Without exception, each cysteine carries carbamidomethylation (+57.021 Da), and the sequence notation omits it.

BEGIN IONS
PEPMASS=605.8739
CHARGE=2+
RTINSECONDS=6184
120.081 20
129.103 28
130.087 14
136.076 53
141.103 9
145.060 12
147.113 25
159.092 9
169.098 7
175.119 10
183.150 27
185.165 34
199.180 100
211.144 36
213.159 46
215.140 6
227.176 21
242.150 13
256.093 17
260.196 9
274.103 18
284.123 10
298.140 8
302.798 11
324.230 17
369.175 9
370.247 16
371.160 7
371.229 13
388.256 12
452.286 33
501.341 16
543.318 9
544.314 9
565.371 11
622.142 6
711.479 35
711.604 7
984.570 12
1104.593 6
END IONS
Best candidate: LIDSAPLLQIK
Posterior probability: 0.99
PTMs: none
Chemical formula: C56H99N13O16
Precursor mass error: -0.0 ppm
Explained intensity: 52%
Bonds covered: 6 of 10
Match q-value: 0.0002
Protein match: Lipopolysaccharide core biosynthesis glycosyl transferase (PMI3172, B4F128)
Residues: 225-235
Species: Proteus mirabilis
Residues the ladder does not order: D3-A5, P6-L7
Marked peaks:
- y1 +K, 147.113
- y2 +I, 260.196
- y3 +Q, 388.256
- y4 +L, 501.341
- y6 +PL, 711.479
- y9 +DSA, 984.570
- b2 +LI, 227.176
- y1-H2O, 129.103
- y1-NH3, 130.087
- y3-H2O, 370.247
- y3-NH3, 371.229
- a2, 199.180
- internal DSA-H2O, 256.093
- internal DSA, 274.103
- internal PLL, 324.230
- internal PLLQ, 452.286
- internal PLLQI, 565.371

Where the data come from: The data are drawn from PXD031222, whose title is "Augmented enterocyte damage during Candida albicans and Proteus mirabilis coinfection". Species in the dataset: Candida albicans and Proteus mirabilis HI4320. Sample details: strain: HI4320; medium: KBM cell culture medium; treatment: none (unconditioned medium); time: 5 h. The digesting enzyme was trypsin. The measurements were made on Q Exactive HF.